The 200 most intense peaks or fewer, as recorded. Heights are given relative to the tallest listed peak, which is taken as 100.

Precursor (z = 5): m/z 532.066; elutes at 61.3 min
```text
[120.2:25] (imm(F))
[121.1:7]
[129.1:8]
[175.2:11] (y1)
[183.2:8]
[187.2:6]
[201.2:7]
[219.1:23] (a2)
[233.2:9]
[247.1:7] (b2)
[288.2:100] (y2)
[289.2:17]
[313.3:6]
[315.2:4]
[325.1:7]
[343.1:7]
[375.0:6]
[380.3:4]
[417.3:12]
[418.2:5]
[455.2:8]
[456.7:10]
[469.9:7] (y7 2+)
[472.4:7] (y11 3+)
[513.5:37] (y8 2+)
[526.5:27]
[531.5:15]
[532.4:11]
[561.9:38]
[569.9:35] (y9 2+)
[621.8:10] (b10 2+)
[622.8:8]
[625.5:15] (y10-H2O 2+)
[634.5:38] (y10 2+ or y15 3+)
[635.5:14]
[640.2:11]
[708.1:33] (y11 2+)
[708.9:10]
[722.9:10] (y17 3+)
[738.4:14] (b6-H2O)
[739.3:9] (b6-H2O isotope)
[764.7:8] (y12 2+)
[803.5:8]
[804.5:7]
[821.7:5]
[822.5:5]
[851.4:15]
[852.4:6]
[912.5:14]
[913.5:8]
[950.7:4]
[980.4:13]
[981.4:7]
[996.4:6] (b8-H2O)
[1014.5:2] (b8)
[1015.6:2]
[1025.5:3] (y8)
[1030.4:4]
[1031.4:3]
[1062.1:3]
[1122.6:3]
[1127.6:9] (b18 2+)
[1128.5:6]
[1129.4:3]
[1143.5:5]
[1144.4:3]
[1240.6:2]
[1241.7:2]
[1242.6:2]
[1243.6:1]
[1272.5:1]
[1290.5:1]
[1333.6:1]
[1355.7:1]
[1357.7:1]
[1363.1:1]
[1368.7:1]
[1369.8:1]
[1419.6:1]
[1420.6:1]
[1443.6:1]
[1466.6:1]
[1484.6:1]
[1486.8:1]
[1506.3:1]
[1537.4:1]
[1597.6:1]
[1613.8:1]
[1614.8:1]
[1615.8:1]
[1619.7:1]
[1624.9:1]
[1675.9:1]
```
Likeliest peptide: VFDEHKEEDLFELSHRLEDIR (secure)
Chemical formula: C117H178N32O39 | Theoretical neutral mass: 2655.2929 Da | Cleavages seen: 11 of 20 | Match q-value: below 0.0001 | Organism: Homo sapiens | Measured neutral mass: 2655.294 Da

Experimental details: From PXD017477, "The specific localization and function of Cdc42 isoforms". Sample source (organism): Homo sapiens. Sample conditions: strain: HEK; material: cell lysate; extract: GFP-Trap immunoprecipitation, on-bead trypsin/LysC digest; time: 2 days after transfection. Protein cleavage by trypsin. The instrument was Orbitrap Fusion, and the fragmentation method was HCD. The fragment scans are low resolution (about ±0.5 m/z).